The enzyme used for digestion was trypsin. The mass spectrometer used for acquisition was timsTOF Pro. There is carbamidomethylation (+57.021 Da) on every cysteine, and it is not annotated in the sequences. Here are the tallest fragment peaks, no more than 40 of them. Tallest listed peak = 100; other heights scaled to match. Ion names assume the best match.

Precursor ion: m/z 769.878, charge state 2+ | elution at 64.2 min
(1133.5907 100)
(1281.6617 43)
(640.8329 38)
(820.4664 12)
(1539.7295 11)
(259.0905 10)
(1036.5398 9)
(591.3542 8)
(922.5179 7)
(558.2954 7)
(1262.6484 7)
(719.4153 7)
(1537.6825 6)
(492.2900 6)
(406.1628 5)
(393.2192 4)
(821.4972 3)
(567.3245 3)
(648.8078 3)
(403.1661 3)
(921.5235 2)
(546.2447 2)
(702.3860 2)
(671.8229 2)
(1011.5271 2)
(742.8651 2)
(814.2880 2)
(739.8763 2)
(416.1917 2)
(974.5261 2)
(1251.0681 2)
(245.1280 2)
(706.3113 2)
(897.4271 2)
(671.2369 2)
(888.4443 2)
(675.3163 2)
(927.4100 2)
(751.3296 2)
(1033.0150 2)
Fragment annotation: 1133.59 = y10, 640.83 = y11++, 820.47 = y7, 259.09 = b2, 1036.54 = y9, 591.35 = y5, 558.30 = y10-H2O++, 1262.65 = y11-H2O, 719.42 = y6, 492.29 = y4, 406.16 = b3, 393.22 = y3, 921.52 = y8, 702.39 = y6-NH3, 245.13 = int. FP
Interpretation: EEFPDTTQVVFAR, probability 0.99
Mods: none
Elemental formula: C69H103N17O23
Calculated mass: 1537.7413 Da
Intensity explained: 66%
Bonds covered: 9 of 12
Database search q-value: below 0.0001
Measured neutral mass: 1537.741 Da
Order not shown by the fragments: F11-R13